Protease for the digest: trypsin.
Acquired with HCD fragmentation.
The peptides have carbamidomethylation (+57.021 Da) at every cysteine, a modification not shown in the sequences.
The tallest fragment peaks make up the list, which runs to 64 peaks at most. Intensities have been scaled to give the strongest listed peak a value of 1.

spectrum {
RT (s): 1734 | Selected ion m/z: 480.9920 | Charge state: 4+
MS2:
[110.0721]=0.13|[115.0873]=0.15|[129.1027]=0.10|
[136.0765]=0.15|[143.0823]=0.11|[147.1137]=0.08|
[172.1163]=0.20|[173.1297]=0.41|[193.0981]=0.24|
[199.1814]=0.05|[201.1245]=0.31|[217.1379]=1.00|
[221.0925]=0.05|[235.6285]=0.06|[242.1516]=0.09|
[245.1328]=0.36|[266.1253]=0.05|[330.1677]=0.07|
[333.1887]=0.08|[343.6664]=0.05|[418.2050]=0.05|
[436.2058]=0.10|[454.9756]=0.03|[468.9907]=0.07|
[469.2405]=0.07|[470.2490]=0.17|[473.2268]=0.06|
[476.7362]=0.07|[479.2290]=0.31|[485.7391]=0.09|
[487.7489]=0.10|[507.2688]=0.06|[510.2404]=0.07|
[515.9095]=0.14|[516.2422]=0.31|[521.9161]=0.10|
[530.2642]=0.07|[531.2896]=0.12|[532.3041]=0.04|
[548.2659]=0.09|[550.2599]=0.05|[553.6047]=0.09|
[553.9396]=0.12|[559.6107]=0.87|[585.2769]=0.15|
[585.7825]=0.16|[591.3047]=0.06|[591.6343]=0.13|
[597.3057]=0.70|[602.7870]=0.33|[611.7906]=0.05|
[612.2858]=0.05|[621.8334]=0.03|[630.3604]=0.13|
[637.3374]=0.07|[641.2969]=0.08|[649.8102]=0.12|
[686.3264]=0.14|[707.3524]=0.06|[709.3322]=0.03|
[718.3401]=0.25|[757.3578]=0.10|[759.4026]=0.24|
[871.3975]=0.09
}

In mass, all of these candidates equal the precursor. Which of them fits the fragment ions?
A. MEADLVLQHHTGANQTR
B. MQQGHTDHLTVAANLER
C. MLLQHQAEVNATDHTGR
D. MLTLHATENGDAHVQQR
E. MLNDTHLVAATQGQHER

C.

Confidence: firm, 99%
Labelled peaks: {"333.1887": "y3 +TGR", "470.2490": "y4 +H", "235.6285": "y4^2+", "585.2769": "y5 +D", "686.3264": "y6 +T", "343.6664": "y6^2+", "757.3578": "y7 +A", "871.3975": "y8 +N", "436.2058": "y8^2+", "485.7391": "y9^2+ +V", "550.2599": "y10^2+ +E", "585.7825": "y11^2+ +A", "649.8102": "y12^2+ +Q", "718.3401": "y13^2+ +H", "479.2290": "y13^3+", "521.9161": "y14^3+ +Q", "559.6107": "y15^3+ +L", "597.3057": "y16^3+ +L", "245.1328": "b2 +ML", "641.2969": "y12-17^2+", "709.3322": "y13-18^2+", "217.1379": "a2", "476.7362": "prec-17^4+", "242.1516": "int(LQ)", "266.1253": "int(QH)", "507.2688": "int(LQHQ)", "110.0721": "immonium H"}